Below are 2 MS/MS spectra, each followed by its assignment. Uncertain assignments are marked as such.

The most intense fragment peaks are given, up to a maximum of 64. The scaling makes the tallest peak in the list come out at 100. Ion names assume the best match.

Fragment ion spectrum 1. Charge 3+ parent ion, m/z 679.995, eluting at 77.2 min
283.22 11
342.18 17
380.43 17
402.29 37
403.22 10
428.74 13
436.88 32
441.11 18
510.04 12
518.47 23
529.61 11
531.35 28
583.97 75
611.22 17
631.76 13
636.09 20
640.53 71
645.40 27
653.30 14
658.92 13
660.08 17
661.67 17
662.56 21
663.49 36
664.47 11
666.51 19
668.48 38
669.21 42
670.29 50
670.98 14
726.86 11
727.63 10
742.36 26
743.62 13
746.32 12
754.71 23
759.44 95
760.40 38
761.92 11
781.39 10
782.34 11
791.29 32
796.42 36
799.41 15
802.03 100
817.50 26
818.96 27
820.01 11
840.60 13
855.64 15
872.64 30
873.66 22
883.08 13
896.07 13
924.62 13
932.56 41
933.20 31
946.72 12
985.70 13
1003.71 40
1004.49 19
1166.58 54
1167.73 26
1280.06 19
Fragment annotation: 380.43 -> y6++ or b8++ | 436.88 -> b9++ | 518.47 -> y4 | 583.97 -> y9++ | 640.53 -> y10++ or b12++ | 759.44 -> y6 or b8 | 872.64 -> b9 | 883.08 -> b16++ | 932.56 -> b17++ | 1003.71 -> b10 | 1166.58 -> y9 | 1167.73 -> y9 isotope
Top candidate: AAAEAANC[Carbamidomethyl]IMEM[Oxidation]LKDEVR - tentative / AAAEAANC[Carbamidomethyl]IM[Oxidation]EMLKDEVR - speculative
Positional isomers that this scan does not fully resolve.

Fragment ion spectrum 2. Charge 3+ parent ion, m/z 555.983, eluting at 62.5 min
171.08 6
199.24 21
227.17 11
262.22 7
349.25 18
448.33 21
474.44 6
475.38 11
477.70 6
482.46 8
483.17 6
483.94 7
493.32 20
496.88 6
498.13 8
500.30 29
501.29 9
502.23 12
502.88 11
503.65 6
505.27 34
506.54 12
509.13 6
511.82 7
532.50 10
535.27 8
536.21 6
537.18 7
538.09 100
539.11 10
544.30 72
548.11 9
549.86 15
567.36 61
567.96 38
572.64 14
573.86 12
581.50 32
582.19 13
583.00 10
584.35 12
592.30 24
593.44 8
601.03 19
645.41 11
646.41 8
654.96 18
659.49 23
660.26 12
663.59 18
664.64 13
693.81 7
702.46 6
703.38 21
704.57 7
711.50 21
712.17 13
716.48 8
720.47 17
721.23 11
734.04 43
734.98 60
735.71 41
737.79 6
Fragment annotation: 199.24 -> a2 | 227.17 -> b2 | 262.22 -> y2 | 349.25 -> y3 | 448.33 -> y4 | 505.27 -> y5 | 538.09 -> b10++ | 581.50 -> b11++ | 592.30 -> y6 | 593.44 -> y6 isotope | 645.41 -> y7-H2O | 659.49 -> b13++ | 663.59 -> y7 | 702.46 -> b6 | 720.47 -> y14++
Top candidate: LLIYKASTLASGVSSR - firm

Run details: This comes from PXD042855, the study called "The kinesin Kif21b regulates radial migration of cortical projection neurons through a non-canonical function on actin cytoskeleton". The material is from Mus musculus. Enzymatic digestion was performed using trypsin. Instrument: Orbitrap Exploris 480 (fragmentation by CID). Fragment m/z values are accurate only to about 0.5.